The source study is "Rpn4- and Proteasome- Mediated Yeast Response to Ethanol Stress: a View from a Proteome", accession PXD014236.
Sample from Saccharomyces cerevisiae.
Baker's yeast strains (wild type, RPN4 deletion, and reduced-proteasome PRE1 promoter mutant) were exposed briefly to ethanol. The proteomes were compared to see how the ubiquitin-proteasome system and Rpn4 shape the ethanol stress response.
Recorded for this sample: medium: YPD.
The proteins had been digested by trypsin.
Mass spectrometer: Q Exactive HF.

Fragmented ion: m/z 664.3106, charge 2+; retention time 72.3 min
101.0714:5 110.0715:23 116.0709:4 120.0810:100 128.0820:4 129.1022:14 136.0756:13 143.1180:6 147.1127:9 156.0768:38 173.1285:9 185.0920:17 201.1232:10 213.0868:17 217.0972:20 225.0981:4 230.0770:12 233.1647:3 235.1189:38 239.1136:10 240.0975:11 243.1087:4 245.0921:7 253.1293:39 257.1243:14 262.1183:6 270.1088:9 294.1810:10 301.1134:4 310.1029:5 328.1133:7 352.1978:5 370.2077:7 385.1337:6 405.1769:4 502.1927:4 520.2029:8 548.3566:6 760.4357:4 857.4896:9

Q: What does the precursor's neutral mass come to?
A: In daltons, 1326.607, from (m/z − 1.00728) × 2.

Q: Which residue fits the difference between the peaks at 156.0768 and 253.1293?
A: The separation is 97.0525, consistent with proline (P) at residue mass 97.0528.

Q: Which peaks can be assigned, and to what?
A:
- 253.1293: y2
- 156.0768: y1
- 235.1189: y2-H2O
- 110.0715: immonium H
- 185.0920: a2
- 213.0868: b2
- 136.0756: immonium Y
- 270.1088: PDG internal
- 520.2029: PDGYS internal
- 328.1133: b3
- 385.1337: b4
- 310.1029: b3-H2O
- 352.1978: y3

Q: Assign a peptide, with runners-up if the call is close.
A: DPDGYSIEVVPH
Assignment confidence: 0.99

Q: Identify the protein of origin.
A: Glyoxalase I (GLO1, P50107), residues 311 to 322.

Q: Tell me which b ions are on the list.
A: b2, b3 and b4.

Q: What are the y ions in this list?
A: y1, y2 and y3.